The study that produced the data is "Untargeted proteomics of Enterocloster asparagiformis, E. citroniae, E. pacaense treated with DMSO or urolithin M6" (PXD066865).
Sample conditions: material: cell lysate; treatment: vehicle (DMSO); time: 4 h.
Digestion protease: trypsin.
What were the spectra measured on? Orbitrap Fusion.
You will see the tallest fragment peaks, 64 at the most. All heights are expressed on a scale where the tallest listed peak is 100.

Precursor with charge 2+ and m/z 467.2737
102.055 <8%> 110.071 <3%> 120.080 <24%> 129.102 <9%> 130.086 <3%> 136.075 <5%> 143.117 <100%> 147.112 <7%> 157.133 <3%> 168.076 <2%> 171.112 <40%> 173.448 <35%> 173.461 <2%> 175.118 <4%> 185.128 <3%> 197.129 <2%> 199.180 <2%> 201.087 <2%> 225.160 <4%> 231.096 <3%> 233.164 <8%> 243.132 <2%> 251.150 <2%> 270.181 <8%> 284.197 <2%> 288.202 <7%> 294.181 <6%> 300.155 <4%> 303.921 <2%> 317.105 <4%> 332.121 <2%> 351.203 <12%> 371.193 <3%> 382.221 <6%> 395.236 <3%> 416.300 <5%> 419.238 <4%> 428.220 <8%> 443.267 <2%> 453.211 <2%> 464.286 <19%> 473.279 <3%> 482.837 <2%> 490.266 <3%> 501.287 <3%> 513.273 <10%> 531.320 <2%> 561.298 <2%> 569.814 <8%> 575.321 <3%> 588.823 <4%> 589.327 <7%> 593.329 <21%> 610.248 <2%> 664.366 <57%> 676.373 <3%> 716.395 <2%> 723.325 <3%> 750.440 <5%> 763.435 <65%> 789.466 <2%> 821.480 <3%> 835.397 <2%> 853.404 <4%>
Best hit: GIVAELGFK - 0.99
Mods: none
Theoretical neutral mass: 932.5331 Da
Precursor mass error: -0.3 ppm
Share of listed intensity explained: 68%
Backbone bonds with an ion: 7 of 8
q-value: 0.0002
Source protein: Glycosyltransferase, group 2 family protein (CLOSTASPAR_01025, C0CVM2)
Protein positions: 181-189
Neutral mass: 932.533 Da
Order not fixed by the main ion series: G1-I2
Peak labels:
mz,ion
102.055,immonium E
120.080,immonium F
129.102,y1-H2O
130.086,y1-NH3
143.117,a2
147.112,y1
171.112,b2
201.087,AE internal
243.132,EL internal
270.181,b3
284.197,IVA internal
294.181,y2
300.155,VAE internal
351.203,y3
371.193,AELG internal
382.221,y7++
464.286,y4
575.321,y5-H2O
593.329,y5
664.366,y6
763.435,y7